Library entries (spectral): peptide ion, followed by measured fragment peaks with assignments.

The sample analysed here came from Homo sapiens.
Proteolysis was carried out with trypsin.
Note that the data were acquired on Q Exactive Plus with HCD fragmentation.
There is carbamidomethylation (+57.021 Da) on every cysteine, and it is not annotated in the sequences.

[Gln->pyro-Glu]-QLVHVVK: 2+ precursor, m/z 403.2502
103.054;3
110.071;48 "imm H"
120.081;100
129.066;2
129.102;49 "y(1)-18"
130.086;47 "y(1)-17"
136.075;3
141.066;2
147.112;57 "y(1)"
156.113;2
158.093;5
166.061;3
171.149;4 "internal-VV-28"
173.128;3
175.119;22
197.128;26 "a(2)"
199.144;3 "internal-VV"
209.139;21 "internal-VH-28"
215.139;4
220.106;2
225.123;5 "b(2)"
228.170;4 "y(2)-18"
233.164;50
235.108;2
237.134;42 "internal-VH"
241.658;21 "y(4)^2"
243.134;3
246.181;24 "y(2)"
246.205;2
259.092;3
261.160;5
271.176;8
288.202;35
291.192;12 "y(5)^2"
296.196;3 "a(3)"
308.208;3
316.200;2
318.191;12
336.202;24 "internal-VHV"
345.249;27 "y(3)"
353.678;5
354.215;2
373.183;2
382.208;2
407.277;3
417.246;12
433.255;25 "a(4)"
435.270;4 "internal-VHVV"
461.182;2
461.202;2
461.250;87 "b(4)"
472.246;2
482.308;38 "y(4)"
528.276;9
529.267;4
532.324;24 "a(5)"
546.287;83
560.318;45 "b(5)"
560.407;2
563.329;3
581.376;10 "y(5)"
631.392;4
659.374;36
677.395;3
Assignment confidence: confident, 99%

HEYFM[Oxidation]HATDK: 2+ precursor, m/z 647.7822
101.072;5
102.577;4
110.071;100 "imm H"
129.065;4
129.102;24 "y(1)-18"
130.086;9 "y(1)-17"
136.075;11 "imm Y"
147.112;16 "y(1)"
157.109;4
175.119;11
204.077;4
221.103;8
239.114;19 "a(2)"
248.969;4
249.097;13 "b(2)-18"
253.576;4
262.139;6 "y(2)"
267.108;46 "b(2)"
272.171;5
287.951;4
292.138;4
338.181;42
363.186;8 "y(3)"
399.171;5
412.159;12 "b(3)-18"
417.171;4
417.670;5
430.169;5 "b(3)"
434.223;9 "y(4)"
452.687;4
542.728;5
544.284;7
571.288;5 "y(5)"
574.723;8 "b(9)^2"
577.235;5 "b(4)"
598.277;6
602.272;4
606.779;5
607.272;5
615.324;8
615.772;19
616.789;5
619.287;4
638.776;4 "precursor-18^2"
639.309;9
643.351;6
654.320;4 "y(6)-64"
725.271;4
796.998;4
797.333;4 "b(6)-64"
801.387;6 "y(7)-64"
865.392;6 "y(7)"
868.360;6
919.571;4
957.476;30
964.452;21 "y(8)-64"
1010.465;4
1027.470;4
1028.442;12 "y(8)"
1093.480;9
Assignment confidence: confident, 99%

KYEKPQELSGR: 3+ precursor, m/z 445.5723
101.071;10 "imm Q"
102.055;5 "imm E"
110.071;43
115.086;4
116.070;3
120.081;7
129.102;100
130.086;15
136.075;38 "imm Y"
143.117;5
147.112;17
157.096;3
158.092;3 "y(1)-17"
166.061;4
171.112;3
175.119;14 "y(1)"
183.112;3
187.144;5
204.627;16
207.112;3
218.624;4
226.119;3
226.155;4
227.138;9
235.119;7
240.134;7
244.165;4
247.144;4
263.113;5
265.116;6
272.171;4
279.134;26
282.653;9
292.163;5 "b(2)"
299.182;6
302.159;3
319.172;4 "y(3)"
320.171;6
331.164;3
339.674;5
348.165;32
365.144;3
374.186;5
374.680;5
383.192;7
383.686;3
391.883;11
393.710;6 "y(7)^2"
408.248;7
413.213;3
414.212;4
432.259;6 "y(4)"
436.241;22
439.895;8 "precursor-17^3"
442.214;4
457.756;6 "y(8)^2"
555.302;4
561.299;8 "y(5)"
603.820;10
610.797;5
689.353;3 "y(6)"
786.408;33 "y(7)"
900.430;4
914.506;3 "y(8)"
Assignment confidence: confident, 99%

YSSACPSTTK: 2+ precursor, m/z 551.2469
101.071;3
102.055;3
110.071;15
112.087;3
113.071;2
115.087;2
119.049;5
120.081;3
129.066;2
129.102;31 "y(1)-18"
130.086;8 "y(1)-17"
131.081;4 "internal-SA-28"
133.043;10 "imm C(cam)"
136.076;100 "imm Y"
141.065;4 "internal-SA-18"
143.118;8
147.113;10 "y(1)"
155.081;3
157.061;2
157.097;2 "internal-PS-28"
159.076;3 "internal-SA"
169.134;3
171.113;3
175.119;11
178.086;13
185.092;3 "internal-PS"
203.103;2 "internal-TT"
205.097;2
210.087;2
223.107;35 "a(2)"
226.118;3
230.149;2 "y(2)-18"
232.074;3 "internal-AC"
233.092;8 "b(2)-18"
239.114;3
248.159;3 "y(2)"
251.102;14 "b(2)"
258.145;3 "y(5)-18^2"
268.128;4
272.170;8
302.113;4
319.107;3 "internal-SAC"
320.123;6 "b(3)-18"
347.166;3 "y(6)^2"
349.206;4 "y(3)"
369.177;2
387.187;3 "internal-PSTT"
391.160;2 "b(4)-18"
436.238;3 "y(4)"
515.281;5 "y(5)-18"
530.339;2
533.293;50 "y(5)"
536.784;3
537.295;3
675.308;2 "y(6)-18"
676.298;3 "y(6)-17"
691.386;6
693.323;17 "y(6)"
764.358;10 "y(7)"
803.430;3
833.375;3 "y(8)-18"
851.392;29 "y(8)"
920.414;3 "y(9)-18"
938.424;21 "y(9)"
Assignment confidence: confident, 99%

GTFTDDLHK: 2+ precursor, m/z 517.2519
101.071;44
102.055;7
110.071;25 "imm H"
113.071;13
120.081;100 "imm F"
129.066;10
129.102;18 "y(1)-18"
130.086;14 "y(1)-17"
131.081;22 "a(2)"
136.076;13
141.066;7 "b(2)-18"
145.097;19
147.113;21 "y(1)"
158.092;8
159.076;14 "b(2)"
169.061;9
173.092;15
175.119;30
176.107;6
183.113;6
185.092;12
186.088;9
200.139;10
212.102;7
213.087;27
221.128;19
241.081;5
245.124;9
249.123;13
251.150;8
266.161;12 "y(2)-18"
284.171;22 "y(2)"
288.134;9 "b(3)-18"
301.150;18
303.177;27
312.178;8
317.141;9
354.711;8
369.224;17
376.150;10
378.698;8
393.249;8
397.255;11 "y(3)"
411.246;14
512.284;8 "y(4)"
524.332;6
535.298;71
546.263;17
554.257;6
582.250;7
611.363;10
627.309;19 "y(5)"
633.276;6
634.366;6
659.341;19
708.414;9
710.342;6 "y(6)-18"
728.357;38 "y(6)"
756.390;5
765.435;8
822.410;12
852.467;7
875.425;14 "y(7)"
937.437;10
Assignment confidence: confident, 99%